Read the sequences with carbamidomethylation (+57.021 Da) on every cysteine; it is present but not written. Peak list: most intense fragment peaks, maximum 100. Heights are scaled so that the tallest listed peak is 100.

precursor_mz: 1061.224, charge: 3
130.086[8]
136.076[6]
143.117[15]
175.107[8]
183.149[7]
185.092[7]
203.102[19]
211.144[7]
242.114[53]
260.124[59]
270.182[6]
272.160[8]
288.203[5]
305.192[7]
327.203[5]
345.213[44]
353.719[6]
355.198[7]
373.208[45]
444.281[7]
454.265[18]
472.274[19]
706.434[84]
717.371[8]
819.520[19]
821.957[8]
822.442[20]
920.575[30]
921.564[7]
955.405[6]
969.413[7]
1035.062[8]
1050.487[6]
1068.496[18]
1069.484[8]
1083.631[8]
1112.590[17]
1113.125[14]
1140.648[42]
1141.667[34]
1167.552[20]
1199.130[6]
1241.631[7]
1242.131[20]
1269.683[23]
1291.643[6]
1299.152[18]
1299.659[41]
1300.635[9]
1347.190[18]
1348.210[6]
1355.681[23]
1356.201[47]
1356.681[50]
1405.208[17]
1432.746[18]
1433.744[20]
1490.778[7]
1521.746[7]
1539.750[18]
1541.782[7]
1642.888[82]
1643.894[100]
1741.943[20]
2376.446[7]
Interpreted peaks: immonium Y at 136.076, a2 at 175.107, internal PI-CO at 183.149, b2-H2O at 185.092, b2 at 203.102, internal PI at 211.144, b3-H2O at 242.114, b3 at 260.124, internal GIV at 270.182, internal TGI at 272.160, y2 at 288.203, y5²⁺ at 305.192, y6-NH3²⁺ at 345.213, y6²⁺ at 353.719, b4-H2O at 355.198, b4 at 373.208, a5 at 444.281, b5-H2O at 454.265, b5 at 472.274, y6 at 706.434, y7 at 819.520, y14²⁺ at 821.957, y8 at 920.575, y9 at 1083.631, y10 at 1140.648, y23²⁺ at 1241.631, y23²⁺ isotope at 1242.131, y11 at 1269.683, y24²⁺ at 1299.152, y24²⁺ isotope at 1299.659, y25-NH3²⁺ at 1347.190, b26²⁺ at 1355.681, y26²⁺ at 1405.208, y12 at 1432.746, y12 isotope at 1433.744, b16-H2O at 1521.746, b16 at 1539.750, y14 at 1642.888, y14 isotope at 1643.894, y15 at 1741.943
Suggested sequence: TTGIVLDSGDGVSHTVPIYEGYTLPHAILR
Confidence in the match: 0.99
Lower-ranked matches: none close
Mods: none
Formula: C143H225N37O45
Monoisotopic mass: 3180.6455 Da
Share of listed intensity explained: 73%
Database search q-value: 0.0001
Precursor neutral mass: 3180.650 Da

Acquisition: Cleavage enzyme: trypsin. The instrument used was Q Exactive.